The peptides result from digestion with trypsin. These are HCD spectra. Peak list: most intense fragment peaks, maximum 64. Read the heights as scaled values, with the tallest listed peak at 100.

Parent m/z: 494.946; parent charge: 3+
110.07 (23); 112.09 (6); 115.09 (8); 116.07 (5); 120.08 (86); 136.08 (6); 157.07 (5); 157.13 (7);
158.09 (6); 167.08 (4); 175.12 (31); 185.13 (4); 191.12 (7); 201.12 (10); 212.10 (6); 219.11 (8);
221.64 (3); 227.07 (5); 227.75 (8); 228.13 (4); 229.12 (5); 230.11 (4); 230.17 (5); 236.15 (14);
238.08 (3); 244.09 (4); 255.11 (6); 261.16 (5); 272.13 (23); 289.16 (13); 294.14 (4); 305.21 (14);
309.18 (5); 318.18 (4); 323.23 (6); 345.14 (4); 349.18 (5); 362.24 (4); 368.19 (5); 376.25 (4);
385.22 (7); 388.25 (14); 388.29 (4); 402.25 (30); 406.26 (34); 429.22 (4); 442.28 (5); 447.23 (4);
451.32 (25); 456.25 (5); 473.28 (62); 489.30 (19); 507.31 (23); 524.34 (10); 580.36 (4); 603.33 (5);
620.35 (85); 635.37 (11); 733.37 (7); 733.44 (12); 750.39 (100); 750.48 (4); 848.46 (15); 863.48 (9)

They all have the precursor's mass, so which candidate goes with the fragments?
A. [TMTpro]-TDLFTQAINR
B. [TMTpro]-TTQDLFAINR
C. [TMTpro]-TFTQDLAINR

B
Matches among the b and y ions: 5 for A, 12 for B and 5 for C.

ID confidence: high
Fragment ions: 112.09 is imm. R-NH3 | 120.08 is imm. F | 157.13 is AI-CO internal | 158.09 is y1-NH3 | 175.12 is y1 | 185.13 is AI internal | 191.12 is FA-CO internal | 201.12 is DL-CO internal | 212.10 is TQ-H2O internal | 219.11 is FA internal | 228.13 is IN internal | 229.12 is DL internal | 230.11 is TQ internal | 244.09 is QD internal | 261.16 is LF internal | 272.13 is y2-NH3 | 289.16 is y2 | 305.21 is tag ion | 345.14 is TQD internal | 385.22 is y3-NH3 | 402.25 is y3 | 406.26 is b1 | 447.23 is DLFA internal | 456.25 is y4-NH3 | 473.28 is y4 | 489.30 is b2-H2O | 507.31 is b2 | 603.33 is y5-NH3 | 620.35 is y5 | 635.37 is b3 | 733.37 is b4-NH3 | 733.44 is y6 | 750.39 is b4 | 848.46 is y7 | 863.48 is b5